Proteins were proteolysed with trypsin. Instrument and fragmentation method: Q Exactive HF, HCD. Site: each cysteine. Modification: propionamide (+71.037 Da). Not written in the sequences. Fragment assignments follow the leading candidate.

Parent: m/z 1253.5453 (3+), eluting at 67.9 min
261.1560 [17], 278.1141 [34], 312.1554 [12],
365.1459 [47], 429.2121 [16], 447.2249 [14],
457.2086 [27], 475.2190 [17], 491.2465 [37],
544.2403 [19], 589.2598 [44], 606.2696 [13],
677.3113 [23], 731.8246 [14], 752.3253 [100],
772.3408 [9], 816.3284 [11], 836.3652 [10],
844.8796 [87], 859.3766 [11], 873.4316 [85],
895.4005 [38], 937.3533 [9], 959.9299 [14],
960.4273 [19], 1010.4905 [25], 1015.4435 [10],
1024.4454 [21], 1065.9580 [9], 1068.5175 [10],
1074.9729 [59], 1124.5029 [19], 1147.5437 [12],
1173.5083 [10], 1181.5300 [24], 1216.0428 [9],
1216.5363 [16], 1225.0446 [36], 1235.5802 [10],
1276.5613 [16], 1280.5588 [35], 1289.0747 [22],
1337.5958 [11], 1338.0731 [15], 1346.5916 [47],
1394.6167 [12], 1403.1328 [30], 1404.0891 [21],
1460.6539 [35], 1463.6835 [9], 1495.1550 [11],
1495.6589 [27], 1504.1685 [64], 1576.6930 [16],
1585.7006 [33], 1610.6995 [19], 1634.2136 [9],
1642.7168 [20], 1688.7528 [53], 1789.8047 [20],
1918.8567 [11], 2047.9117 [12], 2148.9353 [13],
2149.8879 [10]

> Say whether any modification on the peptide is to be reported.
Yes. What should be reported: cyclisation to pyroglutamate on the N-terminus.

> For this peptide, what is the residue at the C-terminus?
Lysine [K].

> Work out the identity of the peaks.
261.1560	y2
278.1141	int YN
312.1554	b3
365.1459	int SYN
429.2121	int QSNV
447.2249	a4
457.2086	b4-H2O
475.2190	b4
491.2465	y4
589.2598	b5
606.2696	y5
677.3113	y6
731.8246	y13^2+
752.3253	b6
836.3652	y15-NH3^2+
844.8796	y15^2+
873.4316	y8
895.4005	y16^2+
937.3533	b8-NH3
959.9299	y17^2+
960.4273	y17^2+ isotope
1010.4905	y9
1015.4435	y18-H2O^2+
1024.4454	y18^2+
1065.9580	y19-H2O^2+
1074.9729	y19^2+
1124.5029	y20^2+
1147.5437	y10
1181.5300	y21^2+
1216.0428	y22-H2O^2+
1216.5363	y22-NH3^2+
1225.0446	y22^2+
1280.5588	y23-NH3^2+
1289.0747	y23^2+
1337.5958	y24-H2O^2+
1338.0731	y24-NH3^2+
1346.5916	y24^2+
1394.6167	y25-NH3^2+
1403.1328	y25^2+
1460.6539	y26^2+
1495.1550	y27-H2O^2+
1495.6589	y27-NH3^2+
1504.1685	y27^2+
1576.6930	y28-H2O^2+
1585.7006	y28^2+
1610.6995	b14
1634.2136	y29-NH3^2+
1642.7168	y29^2+
1688.7528	y15
1789.8047	y16
1918.8567	y17
2148.9353	y19

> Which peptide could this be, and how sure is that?
[Gln->pyro-Glu]-QISYNYSDLDQSNVTEETPEGEEHHPVADTENK, probability 0.99

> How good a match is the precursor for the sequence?
With a calculated m/z of 1253.5453, the error comes to 0.0 ppm.

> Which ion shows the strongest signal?
m/z 752.3253 is assigned as b6, that is, the first 6 residues (QISYNY), charge 1+.

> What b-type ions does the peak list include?
b3, b4, b5, b6 and b14.